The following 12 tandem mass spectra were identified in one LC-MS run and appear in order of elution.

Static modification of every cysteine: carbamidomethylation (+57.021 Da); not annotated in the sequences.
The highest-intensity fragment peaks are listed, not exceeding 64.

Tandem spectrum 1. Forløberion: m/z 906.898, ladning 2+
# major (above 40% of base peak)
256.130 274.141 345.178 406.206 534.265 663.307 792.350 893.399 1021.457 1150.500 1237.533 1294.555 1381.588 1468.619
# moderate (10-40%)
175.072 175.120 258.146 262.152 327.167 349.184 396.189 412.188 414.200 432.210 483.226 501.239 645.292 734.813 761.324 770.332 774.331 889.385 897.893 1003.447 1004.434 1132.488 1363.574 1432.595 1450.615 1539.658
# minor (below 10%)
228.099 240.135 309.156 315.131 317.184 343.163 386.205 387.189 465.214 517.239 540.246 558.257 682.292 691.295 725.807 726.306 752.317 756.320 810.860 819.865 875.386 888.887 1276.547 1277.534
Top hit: SSVASSGSEQTEEQGSSR
P(correct): 99%
Calculated mass: 1811.7769 Da
Peak annotations: 175.120 y1 +R; 262.152 y2 +S; 349.184 y3 +S; 406.206 y4 +G; 534.265 y5 +Q; 893.399 y8 +TEE; 1237.533 y11 +SEQ; 1294.555 y12 +G; 1381.588 y13 +S; 691.295 y13++; 1468.619 y14 +S; 734.813 y14++; 1539.658 y15 +A; 770.332 y15++; 819.865 y16++ +V; 175.072 b2 +SS; 274.141 b3 +V; 345.178 b4 +A; 432.210 b5 +S; 1150.500 b12; 517.239 y5-NH3; 875.386 y8-H2O; 1276.547 y12-H2O; 1277.534 y12-NH3; 1363.574 y13-H2O; 682.292 y13-H2O++; 1450.615 y14-H2O; 725.807 y14-H2O++; 726.306 y14-NH3++; 761.324 y15-H2O++; 810.860 y16-H2O++; 256.130 b3-H2O; 327.167 b4-H2O; 414.200 b5-H2O; 558.257 b7-H2O; 645.292 b8-H2O; 774.331 b9-H2O; 1132.488 b12-H2O; 317.184 a4; 897.893 p-H2O++; 240.135 int SVA-H2O; 258.146 int SVA; 315.131 int EQG

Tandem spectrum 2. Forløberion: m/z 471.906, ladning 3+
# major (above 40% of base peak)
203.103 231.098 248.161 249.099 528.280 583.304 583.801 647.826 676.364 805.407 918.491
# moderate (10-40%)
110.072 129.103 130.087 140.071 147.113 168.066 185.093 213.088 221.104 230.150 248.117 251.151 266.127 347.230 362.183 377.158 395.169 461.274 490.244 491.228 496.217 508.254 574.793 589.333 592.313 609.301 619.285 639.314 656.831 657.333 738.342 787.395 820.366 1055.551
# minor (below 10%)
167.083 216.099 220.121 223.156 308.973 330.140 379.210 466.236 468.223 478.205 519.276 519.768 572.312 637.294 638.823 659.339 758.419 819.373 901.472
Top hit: TEQHLESQNVTK
P(correct): 99%
Calculated mass: 1412.6896 Da
Peak annotations: 147.113 y1 +K; 248.161 y2 +T; 347.230 y3 +V; 461.274 y4 +N; 589.333 y5 +Q; 676.364 y6 +S; 805.407 y7 +E; 918.491 y8 +L; 1055.551 y9 +H; 528.280 y9++; 592.313 y10++ +Q; 656.831 y11++ +E; 231.098 b2 +TE; 496.217 b4 +QH; 609.301 b5 +L; 738.342 b6 +E; 129.103 y1-H2O; 130.087 y1-NH3; 230.150 y2-H2O; 572.312 y5-NH3; 659.339 y6-NH3; 787.395 y7-H2O; 901.472 y8-NH3; 519.276 y9-H2O++; 519.768 y9-NH3++; 583.304 y10-H2O++; 583.801 y10-NH3++; 647.826 y11-H2O++; 213.088 b2-H2O; 478.205 b4-H2O; 203.103 a2; 468.223 a4; 216.099 int SQ; 223.156 int HL-CO; 251.151 int HL; 266.127 int QH; 330.140 int SQN; 377.158 int EQH-H2O; 379.210 int QHL; 395.169 int EQH; 508.254 int EQHL; 110.072 imm H; 657.333 y11++ iso1

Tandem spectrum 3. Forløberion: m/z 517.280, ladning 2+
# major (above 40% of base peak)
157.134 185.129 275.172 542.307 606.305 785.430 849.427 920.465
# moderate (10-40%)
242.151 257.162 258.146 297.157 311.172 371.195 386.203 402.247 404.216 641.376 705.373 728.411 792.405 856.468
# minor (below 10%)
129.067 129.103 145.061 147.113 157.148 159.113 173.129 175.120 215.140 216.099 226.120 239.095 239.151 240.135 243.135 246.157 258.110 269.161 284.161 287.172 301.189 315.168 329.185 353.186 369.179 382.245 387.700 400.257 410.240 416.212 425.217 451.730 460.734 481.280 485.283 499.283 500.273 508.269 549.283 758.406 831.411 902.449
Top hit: IAGSVGM[+15.9949]GVAR
P(correct): 99%
Calculated mass: 1032.5386 Da
Peak annotations: 175.120 y1 +R; 246.157 y2 +A; 402.247 y4 +GV; 549.283 y5 +M[+15.9949]; 606.305 y6 +G; 705.373 y7 +V; 353.186 y7++; 792.405 y8 +S; 849.427 y9 +G; 425.217 y9++; 920.465 y10 +A; 460.734 y10++; 185.129 b2 +IA; 242.151 b3 +G; 329.185 b4 +S; 485.283 y5-CH4SO; 542.307 y6-CH4SO; 641.376 y7-CH4SO; 728.411 y8-CH4SO; 387.700 y8-H2O++; 785.430 y9-CH4SO; 831.411 y9-H2O; 416.212 y9-H2O++; 856.468 y10-CH4SO; 902.449 y10-H2O; 451.730 y10-H2O++; 311.172 b4-H2O; 410.240 b5-H2O; 157.134 a2; 301.189 a4; 508.269 p-H2O++; 129.067 int AG; 145.061 int GS; 216.099 int AGS; 315.168 int AGSV

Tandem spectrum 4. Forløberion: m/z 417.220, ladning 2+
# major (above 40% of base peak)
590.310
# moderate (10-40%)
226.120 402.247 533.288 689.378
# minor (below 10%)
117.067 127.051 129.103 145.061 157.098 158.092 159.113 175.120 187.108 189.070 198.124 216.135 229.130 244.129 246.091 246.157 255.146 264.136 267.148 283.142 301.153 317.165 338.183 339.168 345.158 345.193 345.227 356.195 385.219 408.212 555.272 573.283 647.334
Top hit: GSVGMGVAR
P(correct): 99%
Calculated mass: 832.4225 Da
Peak annotations: 175.120 y1 +R; 246.157 y2 +A; 345.227 y3 +V; 402.247 y4 +G; 533.288 y5 +M; 267.148 y5++; 590.310 y6 +G; 689.378 y7 +V; 345.193 y7++; 145.061 b2 +GS; 244.129 b3 +V; 301.153 b4 +G; 158.092 y1-NH3; 229.130 y2-NH3; 385.219 y4-NH3; 573.283 y6-NH3; 127.051 b2-H2O; 226.120 b3-H2O; 283.142 b4-H2O; 117.067 a2; 216.135 a3; 408.212 p-H2O++; 129.103 int VG-CO; 157.098 int VG; 159.113 int SV-CO; 187.108 int SV; 189.070 int GM; 246.091 int GMG; 345.158 int VGMG

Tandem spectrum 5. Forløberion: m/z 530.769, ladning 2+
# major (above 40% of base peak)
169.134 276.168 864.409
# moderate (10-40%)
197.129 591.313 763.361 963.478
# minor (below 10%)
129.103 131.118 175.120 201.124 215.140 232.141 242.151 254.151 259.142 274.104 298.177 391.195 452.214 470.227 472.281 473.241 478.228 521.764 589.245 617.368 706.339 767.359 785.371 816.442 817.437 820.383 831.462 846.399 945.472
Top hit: PVTGDLSDTR
P(correct): 99%
Calculated mass: 1059.5197 Da
Peak annotations: 175.120 y1 +R; 276.168 y2 +T; 391.195 y3 +D; 478.228 y4 +S; 591.313 y5 +L; 706.339 y6 +D; 763.361 y7 +G; 864.409 y8 +T; 963.478 y9 +V; 197.129 b2 +PV; 298.177 b3 +T; 470.227 b5 +GD; 785.371 b8 +LSD; 259.142 y2-NH3; 846.399 y8-H2O; 945.472 y9-H2O; 473.241 y9-H2O++; 452.214 b5-H2O; 767.359 b8-H2O; 169.134 a2; 521.764 p-H2O++; 201.124 int VT; 274.104 int TGD

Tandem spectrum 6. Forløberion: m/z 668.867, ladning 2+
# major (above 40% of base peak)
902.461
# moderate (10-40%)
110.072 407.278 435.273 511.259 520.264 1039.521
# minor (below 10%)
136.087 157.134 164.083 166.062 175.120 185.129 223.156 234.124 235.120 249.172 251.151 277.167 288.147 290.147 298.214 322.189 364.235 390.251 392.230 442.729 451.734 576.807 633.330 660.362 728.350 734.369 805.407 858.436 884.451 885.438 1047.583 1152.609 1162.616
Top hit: ALIHPATTLEDR
P(correct): 99%
Calculated mass: 1335.7147 Da
Peak annotations: 175.120 y1 +R; 290.147 y2 +D; 734.369 y6; 805.407 y7 +A; 902.461 y8 +P; 451.734 y8++; 1039.521 y9 +H; 520.264 y9++; 1152.609 y10 +I; 576.807 y10++; 185.129 b2 +AL; 298.214 b3 +I; 435.273 b4 +H; 1047.583 b10; 1162.616 b11 +D; 884.451 y8-H2O; 885.438 y8-NH3; 442.729 y8-H2O++; 511.259 y9-H2O++; 157.134 a2; 407.278 a4; 223.156 int IH-CO; 235.120 int HP; 251.151 int IH; 364.235 int LIH; 110.072 imm H

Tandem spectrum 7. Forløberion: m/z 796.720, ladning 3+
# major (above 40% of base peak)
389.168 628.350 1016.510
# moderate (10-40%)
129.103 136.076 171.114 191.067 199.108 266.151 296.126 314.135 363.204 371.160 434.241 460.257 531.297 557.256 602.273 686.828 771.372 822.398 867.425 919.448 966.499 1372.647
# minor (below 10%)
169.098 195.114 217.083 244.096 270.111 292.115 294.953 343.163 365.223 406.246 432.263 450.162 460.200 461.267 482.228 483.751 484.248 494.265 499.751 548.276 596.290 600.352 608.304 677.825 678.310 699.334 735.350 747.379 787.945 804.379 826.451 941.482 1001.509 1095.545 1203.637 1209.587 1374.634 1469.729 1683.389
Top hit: GTEAKDPPAVENYPPPPAPAPTDG
P(correct): 99%
Calculated mass: 2387.1281 Da
Peak annotations: 191.067 y2 +DG; 292.115 y3 +T; 389.168 y4 +P; 460.200 y5 +A; 557.256 y6 +P; 822.398 y9 +PPA; 919.448 y10 +P; 1016.510 y11 +P; 602.273 b6; 699.334 b7 +P; 867.425 b9 +PA; 966.499 b10 +V; 483.751 b10++; 1095.545 b11 +E; 548.276 b11++; 1209.587 b12 +N; 1372.647 b13 +Y; 686.828 b13++; 735.350 b14++ +P; 371.160 y4-H2O; 804.379 y9-H2O; 270.111 b3-H2O; 596.290 b12-H2O++; 677.825 b13-H2O++; 678.310 b13-NH3++; 169.098 int PA; 171.114 int AV; 195.114 int PP; 199.108 int PT; 217.083 int TD; 244.096 int EN; 266.151 int PPA; 296.126 int PTD-H2O; 314.135 int PTD; 343.163 int VEN; 363.204 int PPPA; 365.223 int PPAV; 434.241 int PPAPA; 460.257 int PPPPA; 482.228 int PAPTD; 494.265 int PPAVE; 531.297 int PPPAPA; 608.304 int PPAVEN; 136.076 imm Y

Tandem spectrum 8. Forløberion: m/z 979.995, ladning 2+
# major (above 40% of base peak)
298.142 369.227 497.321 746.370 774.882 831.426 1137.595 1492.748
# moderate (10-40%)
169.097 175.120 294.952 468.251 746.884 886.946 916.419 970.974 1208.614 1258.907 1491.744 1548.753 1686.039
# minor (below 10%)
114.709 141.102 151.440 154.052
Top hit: PAELGPGEAGPGWQDKPPR
P(correct): 99%
Calculated mass: 1957.9646 Da
Peak annotations: 175.120 y1 +R; 369.227 y3 +PP; 497.321 y4 +K; 1137.595 y10; 1208.614 y11 +A; 1491.744 y14 +PGE; 746.370 y14++; 1548.753 y15 +G; 774.882 y15++; 831.426 y16++ +L; 169.097 b2 +PA; 298.142 b3 +E; 468.251 b5 +LG; 886.946 y17-H2O++; 141.102 a2; 970.974 p-H2O++; 1492.748 y14 iso1

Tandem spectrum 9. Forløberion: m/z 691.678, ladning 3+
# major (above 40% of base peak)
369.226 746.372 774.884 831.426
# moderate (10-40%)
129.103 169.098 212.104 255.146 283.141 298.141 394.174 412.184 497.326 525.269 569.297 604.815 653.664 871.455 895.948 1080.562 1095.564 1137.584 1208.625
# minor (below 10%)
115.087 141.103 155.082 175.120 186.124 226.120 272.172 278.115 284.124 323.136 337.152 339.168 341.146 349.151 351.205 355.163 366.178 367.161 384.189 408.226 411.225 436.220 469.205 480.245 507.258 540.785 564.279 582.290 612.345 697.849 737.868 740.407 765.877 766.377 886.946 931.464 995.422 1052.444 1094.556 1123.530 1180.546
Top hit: GGPAELGPGEAGPGWQDKPPR
P(correct): 99%
Calculated mass: 2072.0076 Da
Peak annotations: 175.120 y1 +R; 272.172 y2 +P; 369.226 y3 +P; 497.326 y4 +K; 612.345 y5 +D; 740.407 y6 +Q; 1080.562 y9 +PGW; 540.785 y9++; 1137.584 y10 +G; 569.297 y10++; 1208.625 y11 +A; 604.815 y11++; 697.849 y13++ +GE; 746.372 y14++ +P; 774.884 y15++ +G; 831.426 y16++ +L; 895.948 y17++ +E; 931.464 y18++ +A; 653.664 y19+++ +P; 212.104 b3 +GGP; 283.141 b4 +A; 412.184 b5 +E; 525.269 b6 +L; 582.290 b7 +G; 255.146 y2-NH3; 765.877 y15-H2O++; 766.377 y15-NH3++; 886.946 y17-H2O++; 394.174 b5-H2O; 507.258 b6-H2O; 564.279 b7-H2O; 384.189 a5; 141.103 int PA-CO; 155.082 int GP; 169.098 int PA; 226.120 int GPA; 284.124 int PGE; 298.141 int PAE; 341.146 int GPGE; 355.163 int GPAE; 411.225 int PAEL

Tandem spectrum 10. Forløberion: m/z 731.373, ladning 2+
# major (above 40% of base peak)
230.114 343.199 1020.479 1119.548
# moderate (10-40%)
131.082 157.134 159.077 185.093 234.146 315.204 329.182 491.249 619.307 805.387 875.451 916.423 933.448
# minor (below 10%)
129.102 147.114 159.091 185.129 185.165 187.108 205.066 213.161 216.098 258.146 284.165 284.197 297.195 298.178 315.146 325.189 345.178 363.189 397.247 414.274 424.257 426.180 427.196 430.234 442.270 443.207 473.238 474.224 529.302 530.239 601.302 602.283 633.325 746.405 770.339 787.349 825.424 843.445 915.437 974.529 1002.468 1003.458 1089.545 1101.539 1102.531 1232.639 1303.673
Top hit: SAAIVSQWQQESK
P(correct): 99%
Calculated mass: 1460.7260 Da
Peak annotations: 147.114 y1 +K; 234.146 y2 +S; 363.189 y3 +E; 491.249 y4 +Q; 619.307 y5 +Q; 805.387 y6 +W; 933.448 y7 +Q; 1020.479 y8 +S; 1119.548 y9 +V; 1232.639 y10 +I; 1303.673 y11 +A; 159.077 b2 +SA; 230.114 b3 +A; 343.199 b4 +I; 442.270 b5 +V; 529.302 b6 +S; 843.445 b8 +QW; 129.102 y1-H2O; 345.178 y3-H2O; 473.238 y4-H2O; 474.224 y4-NH3; 601.302 y5-H2O; 602.283 y5-NH3; 915.437 y7-H2O; 916.423 y7-NH3; 1002.468 y8-H2O; 1003.458 y8-NH3; 1101.539 y9-H2O; 1102.531 y9-NH3; 325.189 b4-H2O; 424.257 b5-H2O; 825.424 b8-H2O; 131.082 a2; 315.204 a4; 414.274 a5; 157.134 int AI-CO; 185.129 int AI; 185.165 int IV-CO; 187.108 int VS; 213.161 int IV; 216.098 int SQ; 284.197 int AIV; 315.146 int QW; 443.207 int QWQ; 530.239 int SQWQ; 159.091 imm W

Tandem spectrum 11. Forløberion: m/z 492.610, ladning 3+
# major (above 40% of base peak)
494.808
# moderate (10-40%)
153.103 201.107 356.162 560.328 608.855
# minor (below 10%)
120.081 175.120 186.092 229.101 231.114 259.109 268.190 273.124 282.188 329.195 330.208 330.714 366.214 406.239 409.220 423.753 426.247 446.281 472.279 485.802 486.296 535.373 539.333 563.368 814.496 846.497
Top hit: VCPQ[+0.9840]VPVRLPRGP
P(correct): 99%
Calculated mass: 1474.8079 Da
Peak annotations: 329.195 y3 +RGP; 426.247 y4 +P; 539.333 y5 +L; 446.281 y8++ +PVR; 409.220 y4-NH3

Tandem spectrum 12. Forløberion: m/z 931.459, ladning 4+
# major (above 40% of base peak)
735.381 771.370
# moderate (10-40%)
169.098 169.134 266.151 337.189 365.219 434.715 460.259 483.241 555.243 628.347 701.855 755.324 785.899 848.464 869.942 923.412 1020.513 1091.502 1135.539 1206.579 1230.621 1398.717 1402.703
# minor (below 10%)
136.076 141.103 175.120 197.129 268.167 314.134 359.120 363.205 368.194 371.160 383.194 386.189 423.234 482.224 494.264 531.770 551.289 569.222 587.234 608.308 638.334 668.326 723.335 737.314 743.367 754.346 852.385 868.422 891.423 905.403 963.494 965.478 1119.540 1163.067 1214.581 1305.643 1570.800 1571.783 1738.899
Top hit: PPAVENYPPPPAPAPTDGSEPAPAPVADGDIPSQFTR
P(correct): 99%
Calculated mass: 3721.7900 Da
Peak annotations: 175.120 y1 +R; 423.234 y3 +FT; 551.289 y4 +Q; 638.334 y5 +S; 735.381 y6 +P; 368.194 y6++; 848.464 y7 +I; 963.494 y8 +D; 1020.513 y9 +G; 1135.539 y10 +D; 1206.579 y11 +A; 1305.643 y12 +V; 1402.703 y13 +P; 701.855 y13++; 1570.800 y15 +PA; 785.899 y15++; 1738.899 y17 +PA; 869.942 y17++; 1163.067 y23++; 266.151 b3 +PPA; 365.219 b4 +V; 494.264 b5 +E; 608.308 b6 +N; 771.370 b7 +Y; 868.422 b8 +P; 965.478 b9 +P; 1230.621 b12 +PPA; 1398.717 b14 +PA; 754.346 b7-NH3; 141.103 int PA-CO; 169.098 int PA; 169.134 int PV-CO; 197.129 int PV; 268.167 int PAV; 314.134 int PTD; 337.189 int PAPA; 359.120 int ADGD; 363.205 int PPPA; 371.160 int PTDG; 383.194 int PVAD; 460.259 int PPPPA; 482.224 int PAPTD; 555.243 int PVADGD; 587.234 int PTDGSE; 136.076 imm Y

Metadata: Source organism: Homo sapiens. The fragmentation method was HCD.